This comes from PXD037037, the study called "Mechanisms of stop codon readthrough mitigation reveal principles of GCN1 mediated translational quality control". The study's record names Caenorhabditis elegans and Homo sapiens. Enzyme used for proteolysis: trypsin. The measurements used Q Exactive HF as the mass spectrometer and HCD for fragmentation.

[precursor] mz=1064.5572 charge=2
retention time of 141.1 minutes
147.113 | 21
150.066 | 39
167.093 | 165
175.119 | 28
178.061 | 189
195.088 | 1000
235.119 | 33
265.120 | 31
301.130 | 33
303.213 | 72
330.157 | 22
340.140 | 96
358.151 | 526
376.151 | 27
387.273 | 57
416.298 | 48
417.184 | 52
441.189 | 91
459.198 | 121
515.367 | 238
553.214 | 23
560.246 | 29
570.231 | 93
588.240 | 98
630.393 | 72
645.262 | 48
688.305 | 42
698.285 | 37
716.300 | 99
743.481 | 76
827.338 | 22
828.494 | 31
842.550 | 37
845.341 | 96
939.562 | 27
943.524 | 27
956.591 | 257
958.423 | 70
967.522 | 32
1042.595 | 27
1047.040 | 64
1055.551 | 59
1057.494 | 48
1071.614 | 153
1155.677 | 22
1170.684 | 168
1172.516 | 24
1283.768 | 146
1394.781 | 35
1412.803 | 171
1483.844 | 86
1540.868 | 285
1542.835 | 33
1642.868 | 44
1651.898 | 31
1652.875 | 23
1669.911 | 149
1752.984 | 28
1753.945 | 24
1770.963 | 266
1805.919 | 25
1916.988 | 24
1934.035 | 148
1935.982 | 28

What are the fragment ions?
147.113 → y1
167.093 → a2
195.088 → b2
265.120 → internal-YT
301.130 → internal-HY
303.213 → y2
330.157 → a3
340.140 → b3-H2O
358.151 → b3
416.298 → y3
441.189 → b4-H2O
459.198 → b4
515.367 → y4
560.246 → a5
570.231 → b5-H2O
588.240 → b5
630.393 → y5
645.262 → b6
688.305 → a7
698.285 → b7-H2O
716.300 → b7
743.481 → y6
827.338 → b8-H2O
842.550 → y7
845.341 → b8
939.562 → y8-NH3
956.591 → y8
958.423 → b9
967.522 → y17++
1055.551 → precursor-H2O++
1057.494 → b10
1071.614 → y9
1170.684 → y10
1172.516 → b11
1283.768 → y11
1412.803 → y12
1483.844 → y13
1540.868 → y14
1651.898 → y15-H2O
1652.875 → y15-NH3
1669.911 → y15
1753.945 → y16-NH3
1770.963 → y16
1916.988 → y17-NH3
1934.035 → y17

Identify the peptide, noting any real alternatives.
GHYTEGAELVDNVLDVIRK
Assignment confidence: 99%
Other possibilities: -

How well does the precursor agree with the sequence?
The computed m/z is 1064.5553; the error is therefore +1.8 ppm.

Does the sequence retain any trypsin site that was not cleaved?
1; cleavage was missed after R18.